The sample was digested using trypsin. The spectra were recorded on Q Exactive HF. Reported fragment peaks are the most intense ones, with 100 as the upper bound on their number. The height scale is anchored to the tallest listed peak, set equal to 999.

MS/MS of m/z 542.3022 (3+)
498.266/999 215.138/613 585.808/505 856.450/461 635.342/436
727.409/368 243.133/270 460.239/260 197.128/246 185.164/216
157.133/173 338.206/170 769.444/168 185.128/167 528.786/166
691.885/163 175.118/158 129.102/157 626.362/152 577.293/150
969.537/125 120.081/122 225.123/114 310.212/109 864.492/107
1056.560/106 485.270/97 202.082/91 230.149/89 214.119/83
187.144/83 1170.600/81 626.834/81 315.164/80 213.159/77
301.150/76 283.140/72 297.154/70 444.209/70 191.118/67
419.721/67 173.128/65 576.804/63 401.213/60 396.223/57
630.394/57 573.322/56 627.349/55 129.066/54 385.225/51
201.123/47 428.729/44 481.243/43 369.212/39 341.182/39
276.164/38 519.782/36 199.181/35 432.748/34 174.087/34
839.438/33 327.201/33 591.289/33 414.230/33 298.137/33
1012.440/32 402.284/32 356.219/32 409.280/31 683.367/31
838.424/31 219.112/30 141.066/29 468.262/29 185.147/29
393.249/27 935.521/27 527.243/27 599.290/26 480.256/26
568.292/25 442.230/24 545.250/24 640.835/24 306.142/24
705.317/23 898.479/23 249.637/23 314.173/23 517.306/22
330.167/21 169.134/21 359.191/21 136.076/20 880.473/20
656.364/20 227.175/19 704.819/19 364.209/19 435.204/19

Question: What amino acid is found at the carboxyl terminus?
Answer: The residue is arginine (R).

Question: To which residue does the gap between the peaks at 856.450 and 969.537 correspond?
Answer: The two peaks differ by 113.087; this matches leucine or isoleucine (L/I), residue mass 113.084.

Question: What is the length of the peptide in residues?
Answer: It has 14 residues.

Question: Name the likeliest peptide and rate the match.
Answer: ELIVNSIETKPPER
Confidence: 0.99

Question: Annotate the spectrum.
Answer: 175.118 y1; 401.213 y3; 498.266 y4; 249.637 y4++; 626.362 y5; 727.409 y6; 364.209 y6++; 856.450 y7; 428.729 y7++; 969.537 y8; 485.270 y8++; 1056.560 y9; 528.786 y9++; 1170.600 y10; 585.808 y10++; 635.342 y11++; 691.885 y12++; 243.133 b2; 356.219 b3; 656.364 b6; 769.444 b7; 898.479 b8; 480.256 y4-H2O; 481.243 y4-NH3; 419.721 y7-H2O++; 519.782 y9-H2O++; 576.804 y10-H2O++; 577.293 y10-NH3++; 626.834 y11-NH3++; 683.367 y12-NH3++; 225.123 b2-H2O; 338.206 b3-H2O; 880.473 b8-H2O; 215.138 a2; 173.128 int(SI-CO); 174.087 int(NS-CO); 185.164 int(IV-CO); 199.181 int(LI-CO); 201.123 int(SI); 202.082 int(NS); 213.159 int(IV); 214.119 int(VN); 227.175 int(LI); 230.149 int(TK); 283.140 int(VNS-H2O); 297.154 int(NSI-H2O); 301.150 int(VNS); 315.164 int(NSI); 327.201 int(IVN); 330.167 int(SIE); 341.182 int(ETK-H2O); 359.191 int(ETK); 414.230 int(IVNS); 444.209 int(NSIE)

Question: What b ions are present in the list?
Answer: b2, b3, b6, b7 and b8.